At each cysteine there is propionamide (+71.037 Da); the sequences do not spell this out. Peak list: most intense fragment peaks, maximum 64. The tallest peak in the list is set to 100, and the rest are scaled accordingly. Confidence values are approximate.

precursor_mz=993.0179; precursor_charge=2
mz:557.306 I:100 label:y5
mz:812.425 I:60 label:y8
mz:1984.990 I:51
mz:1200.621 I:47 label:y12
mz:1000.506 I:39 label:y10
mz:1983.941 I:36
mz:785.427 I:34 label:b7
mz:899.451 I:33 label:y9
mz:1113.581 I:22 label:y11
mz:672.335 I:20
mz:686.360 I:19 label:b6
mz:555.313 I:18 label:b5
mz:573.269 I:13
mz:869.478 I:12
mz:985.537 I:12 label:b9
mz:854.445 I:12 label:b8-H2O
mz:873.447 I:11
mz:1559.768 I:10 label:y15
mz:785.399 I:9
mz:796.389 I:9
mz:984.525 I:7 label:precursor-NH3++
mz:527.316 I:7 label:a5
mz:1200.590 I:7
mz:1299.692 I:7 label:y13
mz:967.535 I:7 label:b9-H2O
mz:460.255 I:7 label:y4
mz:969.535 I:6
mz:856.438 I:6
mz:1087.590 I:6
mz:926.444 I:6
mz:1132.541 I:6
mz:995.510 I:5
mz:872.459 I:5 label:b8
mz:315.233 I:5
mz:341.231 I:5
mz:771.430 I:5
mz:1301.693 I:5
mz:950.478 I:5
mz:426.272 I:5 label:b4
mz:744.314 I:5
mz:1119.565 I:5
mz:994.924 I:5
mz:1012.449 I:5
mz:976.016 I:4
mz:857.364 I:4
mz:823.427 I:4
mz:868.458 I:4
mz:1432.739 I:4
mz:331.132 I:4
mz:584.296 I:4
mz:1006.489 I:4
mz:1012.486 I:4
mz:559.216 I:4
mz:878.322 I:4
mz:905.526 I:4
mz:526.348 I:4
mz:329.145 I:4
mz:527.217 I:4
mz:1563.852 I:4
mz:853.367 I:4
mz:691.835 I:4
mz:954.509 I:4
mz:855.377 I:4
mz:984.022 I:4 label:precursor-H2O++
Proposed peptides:
1. LAIQEMVSLTSPSAPPTSR (prob. 99%)
PTMs: none | Error: -4.4 ppm | Share of listed intensity explained: 58% | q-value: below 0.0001 | Neutral mass: 1984.021 Da | Order not shown by the fragments: L1-Q4, P12-A14, P16-R19

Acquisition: The sample derives from Homo sapiens. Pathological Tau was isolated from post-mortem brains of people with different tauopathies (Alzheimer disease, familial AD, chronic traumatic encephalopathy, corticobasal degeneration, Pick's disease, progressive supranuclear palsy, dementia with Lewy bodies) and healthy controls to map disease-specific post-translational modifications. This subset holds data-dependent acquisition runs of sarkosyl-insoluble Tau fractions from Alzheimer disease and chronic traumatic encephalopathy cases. Recorded for this sample: material: cerebral cortex; clinical group: chronic traumatic encephalopathy; extract: sarkosyl-insoluble fraction. Cleaved with trypsin. Source instrument: timsTOF Pro.